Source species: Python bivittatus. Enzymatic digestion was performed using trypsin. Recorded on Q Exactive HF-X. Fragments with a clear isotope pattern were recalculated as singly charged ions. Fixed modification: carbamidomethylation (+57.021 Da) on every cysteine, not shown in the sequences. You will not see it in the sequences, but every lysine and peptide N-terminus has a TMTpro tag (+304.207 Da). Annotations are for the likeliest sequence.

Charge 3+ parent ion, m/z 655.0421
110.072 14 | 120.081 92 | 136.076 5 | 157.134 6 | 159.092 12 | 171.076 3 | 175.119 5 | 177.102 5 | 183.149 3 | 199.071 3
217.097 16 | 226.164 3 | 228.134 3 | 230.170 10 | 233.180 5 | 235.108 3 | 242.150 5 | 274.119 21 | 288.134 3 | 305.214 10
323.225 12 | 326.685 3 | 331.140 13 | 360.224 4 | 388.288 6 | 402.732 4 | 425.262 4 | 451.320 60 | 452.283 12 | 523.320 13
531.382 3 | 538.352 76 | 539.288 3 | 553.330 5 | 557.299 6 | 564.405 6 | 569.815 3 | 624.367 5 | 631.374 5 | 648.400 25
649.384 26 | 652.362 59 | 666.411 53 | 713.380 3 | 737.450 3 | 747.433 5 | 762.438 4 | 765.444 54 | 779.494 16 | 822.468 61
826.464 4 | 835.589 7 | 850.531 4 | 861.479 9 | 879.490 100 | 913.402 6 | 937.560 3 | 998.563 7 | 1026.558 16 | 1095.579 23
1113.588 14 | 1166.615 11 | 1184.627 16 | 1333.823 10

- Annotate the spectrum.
  451.320 → y1 +K
226.164 → y1(2+)
538.352 → y2 +S
666.411 → y3 +Q
779.494 → y4 +I
850.531 → y5 +A
937.560 → y6 +S
452.283 → b1 +F
523.320 → b2 +A
652.362 → b3 +E
765.444 → b4 +L
822.468 → b5 +G
879.490 → b6 +G
1026.558 → b7 +F
1113.588 → b8 +S
1184.627 → b9 +A
648.400 → y3-18
649.384 → y3-17
747.433 → b4-18
861.479 → b6-18
1095.579 → b8-18
1166.615 → b9-18
624.367 → a3
737.450 → a4
998.563 → a7
217.097 → internal-FS-18
228.134 → internal-LGG
235.108 → internal-FS
242.150 → internal-IQ
120.081 → immonium F
305.214 → whole tag

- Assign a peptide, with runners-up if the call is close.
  {"FAELGGFSAIQSK": "confident"}

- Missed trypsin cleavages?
  The peptide contains none.